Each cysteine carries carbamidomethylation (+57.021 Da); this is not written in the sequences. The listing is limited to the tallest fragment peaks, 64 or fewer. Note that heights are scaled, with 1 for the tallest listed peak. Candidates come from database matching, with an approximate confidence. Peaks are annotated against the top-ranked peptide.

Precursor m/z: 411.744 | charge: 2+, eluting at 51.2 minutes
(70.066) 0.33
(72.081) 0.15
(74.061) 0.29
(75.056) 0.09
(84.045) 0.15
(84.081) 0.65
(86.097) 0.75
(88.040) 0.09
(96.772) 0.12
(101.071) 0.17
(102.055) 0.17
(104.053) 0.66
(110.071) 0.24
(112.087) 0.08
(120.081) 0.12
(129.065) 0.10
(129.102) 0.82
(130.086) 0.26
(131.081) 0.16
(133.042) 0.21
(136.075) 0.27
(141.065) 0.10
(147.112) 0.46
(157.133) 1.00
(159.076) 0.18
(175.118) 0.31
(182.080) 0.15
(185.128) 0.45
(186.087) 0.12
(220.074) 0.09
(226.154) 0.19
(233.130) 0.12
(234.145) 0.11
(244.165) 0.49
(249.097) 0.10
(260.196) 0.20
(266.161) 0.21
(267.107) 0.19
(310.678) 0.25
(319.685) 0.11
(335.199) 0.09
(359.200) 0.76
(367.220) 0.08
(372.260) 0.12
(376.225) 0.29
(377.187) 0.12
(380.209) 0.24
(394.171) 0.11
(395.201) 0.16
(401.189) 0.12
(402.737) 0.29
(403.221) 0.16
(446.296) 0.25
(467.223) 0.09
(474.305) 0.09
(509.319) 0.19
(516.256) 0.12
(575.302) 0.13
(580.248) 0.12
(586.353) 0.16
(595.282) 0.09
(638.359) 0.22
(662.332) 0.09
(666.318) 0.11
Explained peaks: y1+ +K (147.112), y2+ +P (244.165), y3+ +K (372.260), y4+ +H (509.319), y5+ +E (638.359), y5++ (319.685), y6++ +L (376.225), b2+ +AL (185.128), y1-H2O+ (129.102), y1-NH3+ (130.086), y2-H2O+ (226.154), y5-H2O++ (310.678), y6-H2O++ (367.220), a2+ (157.133), prec-H2O++ (402.737), internal EHK (395.201), immonium P (70.066), immonium E-H2O (84.045), immonium K-NH3 (84.081), immonium L/I (86.097), immonium E (102.055), immonium H (110.071)
Peptide: ALEHKPK
How sure: very strong, 99%
Modifications: none; Elemental formula: C37H63N11O10; Share of listed intensity explained: 51%; Bonds covered: 6 of 6; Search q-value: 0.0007; Termini: one end was not made by the enzyme; Order not shown by the fragments: none

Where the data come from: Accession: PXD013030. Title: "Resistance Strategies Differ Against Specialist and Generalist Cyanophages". Experimental condition: organism: Synechococcus; treatment: cyanophage infection. Digestion: trypsin. Data were collected with HCD fragmentation on Q Exactive.